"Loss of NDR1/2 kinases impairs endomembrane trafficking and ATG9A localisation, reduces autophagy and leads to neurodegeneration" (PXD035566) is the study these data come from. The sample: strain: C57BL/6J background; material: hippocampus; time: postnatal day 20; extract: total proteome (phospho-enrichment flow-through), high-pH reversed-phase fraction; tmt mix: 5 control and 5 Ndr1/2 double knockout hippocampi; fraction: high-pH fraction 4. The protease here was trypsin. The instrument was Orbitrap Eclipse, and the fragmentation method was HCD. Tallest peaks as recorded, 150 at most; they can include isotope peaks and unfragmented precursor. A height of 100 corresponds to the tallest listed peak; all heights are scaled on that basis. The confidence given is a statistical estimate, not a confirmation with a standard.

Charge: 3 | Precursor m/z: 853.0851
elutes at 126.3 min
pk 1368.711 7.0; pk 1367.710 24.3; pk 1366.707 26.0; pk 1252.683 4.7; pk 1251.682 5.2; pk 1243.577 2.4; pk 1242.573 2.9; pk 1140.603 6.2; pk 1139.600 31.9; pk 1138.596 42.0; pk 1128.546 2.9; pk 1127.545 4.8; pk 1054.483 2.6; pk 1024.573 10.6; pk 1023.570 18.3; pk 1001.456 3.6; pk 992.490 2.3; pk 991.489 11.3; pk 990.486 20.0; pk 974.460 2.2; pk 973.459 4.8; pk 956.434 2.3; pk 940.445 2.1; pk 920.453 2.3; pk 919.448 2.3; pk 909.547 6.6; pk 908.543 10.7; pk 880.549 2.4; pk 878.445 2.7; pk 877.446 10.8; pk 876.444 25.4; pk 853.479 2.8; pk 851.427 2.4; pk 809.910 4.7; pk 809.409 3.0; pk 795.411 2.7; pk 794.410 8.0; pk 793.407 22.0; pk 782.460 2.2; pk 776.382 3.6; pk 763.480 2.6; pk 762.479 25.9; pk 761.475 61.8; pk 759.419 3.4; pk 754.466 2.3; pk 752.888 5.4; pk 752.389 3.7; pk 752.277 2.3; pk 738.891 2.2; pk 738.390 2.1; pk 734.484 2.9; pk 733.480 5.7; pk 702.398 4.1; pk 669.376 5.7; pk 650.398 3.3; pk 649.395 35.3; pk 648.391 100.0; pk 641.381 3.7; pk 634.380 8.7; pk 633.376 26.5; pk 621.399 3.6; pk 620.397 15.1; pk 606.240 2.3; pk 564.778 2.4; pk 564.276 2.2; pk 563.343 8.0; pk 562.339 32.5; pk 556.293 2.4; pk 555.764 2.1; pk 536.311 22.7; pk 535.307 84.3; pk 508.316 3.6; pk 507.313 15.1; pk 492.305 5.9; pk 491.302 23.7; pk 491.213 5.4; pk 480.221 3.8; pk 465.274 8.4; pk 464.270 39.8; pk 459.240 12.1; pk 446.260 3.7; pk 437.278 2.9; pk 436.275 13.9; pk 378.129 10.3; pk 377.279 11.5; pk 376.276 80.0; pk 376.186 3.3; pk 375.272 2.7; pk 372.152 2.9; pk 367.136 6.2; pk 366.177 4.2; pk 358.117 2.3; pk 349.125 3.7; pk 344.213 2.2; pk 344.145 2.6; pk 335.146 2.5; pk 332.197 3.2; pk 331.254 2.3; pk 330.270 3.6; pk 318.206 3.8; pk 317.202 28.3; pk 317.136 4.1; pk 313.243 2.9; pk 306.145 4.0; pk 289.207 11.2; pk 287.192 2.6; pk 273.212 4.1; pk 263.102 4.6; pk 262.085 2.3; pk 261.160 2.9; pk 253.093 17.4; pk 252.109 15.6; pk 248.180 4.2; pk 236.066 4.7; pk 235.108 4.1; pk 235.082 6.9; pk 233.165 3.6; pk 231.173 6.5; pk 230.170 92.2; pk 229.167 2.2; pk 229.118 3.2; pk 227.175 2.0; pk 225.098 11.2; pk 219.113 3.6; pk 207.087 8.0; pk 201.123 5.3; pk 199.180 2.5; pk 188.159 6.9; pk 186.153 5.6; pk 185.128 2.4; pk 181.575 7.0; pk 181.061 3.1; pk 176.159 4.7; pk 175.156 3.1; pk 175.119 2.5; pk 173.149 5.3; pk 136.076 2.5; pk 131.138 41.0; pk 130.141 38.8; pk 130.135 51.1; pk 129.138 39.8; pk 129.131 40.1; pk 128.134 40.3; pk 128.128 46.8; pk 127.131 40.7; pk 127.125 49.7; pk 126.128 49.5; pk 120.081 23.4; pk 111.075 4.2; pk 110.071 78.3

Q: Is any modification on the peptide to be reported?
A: Affirmative: a TMT 6/10/11-plex tag on the N-terminus, oxidation on M13, carbamidomethylation on C14 and a TMT 6/10/11-plex tag on K18.

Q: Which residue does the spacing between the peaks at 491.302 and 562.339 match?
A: Spacing 71.037 -> alanine (A), residue mass 71.037.

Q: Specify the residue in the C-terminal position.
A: Lysine (K)

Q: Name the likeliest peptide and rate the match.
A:
1) [+229.1629]-SFALLFDDIDHNM[+15.9949]C[+57.0215]AADK[+229.1629] 99%

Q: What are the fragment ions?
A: 110.071 (imm(H)), 111.075 (imm(H) isotope), 120.081 (imm(F)), 126.128 (tag reporter), 127.125 (tag reporter), 127.131 (tag reporter), 128.128 (tag reporter), 128.134 (tag reporter), 129.131 (tag reporter), 129.138 (tag reporter), 130.135 (tag reporter), 130.141 (tag reporter), 131.138 (tag reporter), 185.128 (internal AL), 199.180 (internal LL-CO), 201.123 (internal DI-CO), 219.113 (internal FA), 225.098 (internal DH-CO), 227.175 (internal LL), 229.118 (internal DI), 230.170 (cleaved tag), 231.173 (cleaved tag isotope), 233.165 (internal LF-CO), 235.108 (internal FD-CO), 252.109 (internal HN), 253.093 (internal DH), 261.160 (internal LF), 262.085 (internal NM[+15.9949]), 263.102 (internal FD), 289.207 (a1), 317.202 (b1), 318.206 (b1 isotope), 332.197 (internal FAL), 344.145 (internal DDI), 366.177 (internal IDH), 367.136 (internal DHN), 376.186 (internal LFD), 376.276 (y1), 377.279 (y1 isotope), 378.129 (internal FDD), 436.275 (a2), 437.278 (a2 isotope), 446.260 (b2-H2O), 464.270 (b2), 465.274 (b2 isotope), 480.221 (internal IDHN), 491.213 (internal LFDD), 491.302 (y2), 492.305 (y2 isotope), 507.313 (a3), 508.316 (a3 isotope), 535.307 (b3), 536.311 (b3 isotope), 562.339 (y3), 563.343 (y3 isotope), 620.397 (a4), 621.399 (a4 isotope), 633.376 (y4), 634.380 (y4 isotope), 648.391 (b4), 649.395 (b4 isotope), 650.398 (b4 2nd isotope), 733.480 (a5), 734.484 (a5 isotope), 752.389 (b11^2), 752.888 (b11^2 isotope), 761.475 (b5), 762.479 (b5 isotope), 763.480 (b5 2nd isotope), 776.382 (y5-NH3), 793.407 (y5), 794.410 (y5 isotope), 795.411 (y5 2nd isotope), 809.409 (b12^2), 809.910 (b12^2 isotope), 876.444 (y6-CH4SO), 877.446 (y6-CH4SO isotope), 878.445 (y6-CH4SO 2nd isotope), 880.549 (a6), 908.543 (b6), 909.547 (b6 isotope), 940.445 (y6), 990.486 (y7-CH4SO), 991.489 (y7-CH4SO isotope), 992.490 (y7-CH4SO 2nd isotope), 1023.570 (b7), 1024.573 (b7 isotope), 1054.483 (y7), 1127.545 (y8-CH4SO), 1128.546 (y8-CH4SO isotope), 1138.596 (b8), 1139.600 (b8 isotope), 1140.603 (b8 2nd isotope), 1242.573 (y9-CH4SO), 1243.577 (y9-CH4SO isotope), 1251.682 (b9), 1252.683 (b9 isotope), 1366.707 (b10), 1367.710 (b10 isotope), 1368.711 (b10 2nd isotope)

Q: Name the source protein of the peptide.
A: Protein O-GlcNAcase (Oga, Q9EQQ9), residues 168 to 185.

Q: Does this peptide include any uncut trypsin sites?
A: Zero.

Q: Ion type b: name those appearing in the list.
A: b1, b2, b3, b4, b5, b6, b7, b8, b9, b10, b11 and b12.